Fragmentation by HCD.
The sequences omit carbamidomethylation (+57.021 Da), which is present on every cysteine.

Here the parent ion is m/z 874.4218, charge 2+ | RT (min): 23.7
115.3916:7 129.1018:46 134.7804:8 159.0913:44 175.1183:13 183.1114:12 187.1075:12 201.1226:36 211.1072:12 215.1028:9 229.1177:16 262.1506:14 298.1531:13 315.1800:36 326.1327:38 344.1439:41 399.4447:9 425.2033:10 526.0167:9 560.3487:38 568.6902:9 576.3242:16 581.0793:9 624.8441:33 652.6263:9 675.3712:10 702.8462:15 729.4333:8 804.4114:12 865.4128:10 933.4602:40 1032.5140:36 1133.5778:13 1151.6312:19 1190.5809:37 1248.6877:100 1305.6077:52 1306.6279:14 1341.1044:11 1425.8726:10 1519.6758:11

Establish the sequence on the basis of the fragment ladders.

The precursor ion (m/z 874.4218, charge 2+) has a neutral mass of 1746.829 Da.

Start at 19.018 (water plus a proton) and follow the y series from the C-terminus:
y1 175.1183: +156.1005 = R
y2 262.1506: +87.0323 = S
y ion 560.3487: +298.1981 = a gap, not read here
y ion 675.3712: +115.0225 = D
y ion 804.4114: +129.0402 = E
y ion 933.4602: +129.0488 = E
y ion 1032.5140: +99.0538 = V
y ion 1133.5778: +101.0638 = T
y ion 1190.5809: +57.0031 = G
y ion 1305.6077: +115.0268 = D
From: last y ion; to: whole peptide (MH+); difference: 442.23 = a gap, not read here

Reading the b ions from the N-terminus, with a proton (1.007) as the start:
b2 229.1177: +228.1104 = a mass that would fit D + L/I, or E + V, or M + P
b3 344.1439: +115.0262 = D

The complement of y 1305.6077 lies 99.09 from b 344.1439: V

What the steps support is {228.1104}DVDGTVEED{298.1981}SR; they leave the rest open.

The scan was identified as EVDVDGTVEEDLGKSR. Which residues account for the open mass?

EV accounts for the 228.1104 gap (calc. 228.111).
LGK accounts for the 298.1981 gap (calc. 298.200).
Total: 1746.827 Da calculated, 1746.829 Da from the precursor.

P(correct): 99%
Assignments:
mz,ion
1305.6077,y12
344.1439,b3
933.4602,y8
560.3487,y5
326.1327,b3-H2O
1190.5809,y11
201.1226,a2
1032.5140,y9
229.1177,b2
702.8462,y13^2
262.1506,y2
175.1183,y1
1133.5778,y10
211.1072,b2-H2O
187.1075,internal VD-CO
804.4114,y7
675.3712,y6
865.4128,parent-H2O^2
425.2033,b4-H2O
215.1028,internal VD